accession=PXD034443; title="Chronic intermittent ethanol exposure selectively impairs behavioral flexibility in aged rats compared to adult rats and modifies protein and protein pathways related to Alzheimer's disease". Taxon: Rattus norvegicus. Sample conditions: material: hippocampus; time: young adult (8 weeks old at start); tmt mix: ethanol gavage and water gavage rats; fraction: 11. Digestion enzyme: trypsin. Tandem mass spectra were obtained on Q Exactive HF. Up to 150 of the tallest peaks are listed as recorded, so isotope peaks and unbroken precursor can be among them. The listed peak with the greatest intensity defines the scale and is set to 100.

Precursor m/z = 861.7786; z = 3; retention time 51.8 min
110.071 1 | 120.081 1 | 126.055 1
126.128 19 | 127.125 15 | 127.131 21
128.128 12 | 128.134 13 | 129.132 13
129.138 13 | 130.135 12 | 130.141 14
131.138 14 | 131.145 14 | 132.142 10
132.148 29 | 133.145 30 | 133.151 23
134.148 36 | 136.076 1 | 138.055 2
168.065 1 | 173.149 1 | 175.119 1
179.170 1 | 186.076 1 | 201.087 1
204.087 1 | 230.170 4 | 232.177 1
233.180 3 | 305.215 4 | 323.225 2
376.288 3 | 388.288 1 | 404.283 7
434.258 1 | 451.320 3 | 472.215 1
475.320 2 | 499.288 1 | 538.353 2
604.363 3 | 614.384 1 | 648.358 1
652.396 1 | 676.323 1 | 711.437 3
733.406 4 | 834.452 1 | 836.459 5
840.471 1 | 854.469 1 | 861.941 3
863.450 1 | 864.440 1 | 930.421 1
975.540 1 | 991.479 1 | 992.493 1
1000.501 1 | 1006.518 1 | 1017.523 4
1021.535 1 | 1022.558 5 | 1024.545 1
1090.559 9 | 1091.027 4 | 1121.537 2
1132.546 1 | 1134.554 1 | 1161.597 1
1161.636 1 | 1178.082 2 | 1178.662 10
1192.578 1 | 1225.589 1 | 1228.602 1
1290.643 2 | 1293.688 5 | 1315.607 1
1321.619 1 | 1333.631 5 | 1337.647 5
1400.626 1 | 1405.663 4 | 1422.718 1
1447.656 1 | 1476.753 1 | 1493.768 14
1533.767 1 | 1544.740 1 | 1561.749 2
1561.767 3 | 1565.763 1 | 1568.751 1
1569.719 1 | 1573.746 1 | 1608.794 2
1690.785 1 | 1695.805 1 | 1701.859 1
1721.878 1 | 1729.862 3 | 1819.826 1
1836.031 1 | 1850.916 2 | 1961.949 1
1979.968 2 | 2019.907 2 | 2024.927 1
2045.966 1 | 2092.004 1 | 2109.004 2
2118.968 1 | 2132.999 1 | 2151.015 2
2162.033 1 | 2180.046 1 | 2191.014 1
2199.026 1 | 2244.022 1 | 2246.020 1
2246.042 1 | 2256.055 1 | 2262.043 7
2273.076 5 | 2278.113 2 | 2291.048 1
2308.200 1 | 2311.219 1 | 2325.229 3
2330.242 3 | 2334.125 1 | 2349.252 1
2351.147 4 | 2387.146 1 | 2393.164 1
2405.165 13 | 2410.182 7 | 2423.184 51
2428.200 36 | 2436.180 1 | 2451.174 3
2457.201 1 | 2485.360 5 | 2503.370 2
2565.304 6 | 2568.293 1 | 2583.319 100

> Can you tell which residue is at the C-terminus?
It is lysine (K).

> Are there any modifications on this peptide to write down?
Yes, record a TMTpro tag on the N-terminus, oxidation on W14 and a TMTpro tag on K17.

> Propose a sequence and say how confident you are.
1. [TMTpro]-VAEEELDAEDRPAW[Oxidation]NSK[TMTpro]	90%

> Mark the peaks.
reporter 126.13
reporter 127.13
reporter 127.13
reporter 128.13
reporter 128.13
reporter 129.13
reporter 129.14
reporter 130.14
reporter 130.14
reporter 131.14
reporter 131.15
reporter 132.14
reporter 132.15
reporter 133.15
reporter 133.15
reporter 134.15
tag ion 305.22
a1 376.29
b1 404.28
y1 451.32
AEDR internal 472.22
b2 475.32
y2 538.35
b3 604.36
y3 652.40
b4 733.41
y4-H2O 836.46
y4 854.47
b6 975.54
y6 1022.56
b7 1090.56
b8 1161.60
y7-NH3 1161.64
y7 1178.66
b9 1290.64
y8 1293.69
b10 1405.66
y10-NH3 1476.75
y10 1493.77
a11 1533.77
b11-NH3 1544.74
b11 1561.77
y11 1608.79
a13 1701.86
y12 1721.88
b13 1729.86
y13 1850.92
y14-H2O 1961.95
y14 1979.97
b15 2045.97
y15 2109.00
b16 2133.00
y16-H2O 2162.03
y16 2180.05
precursor 2583.32

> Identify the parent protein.
Sodium-dependent neutral amino acid transporter SLC6A17 (Slc6a17, P31662), residues 50 to 66.

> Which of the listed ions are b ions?
b1, b2, b3, b4, b6, b7, b8, b9, b10, b11, b13, b15 and b16.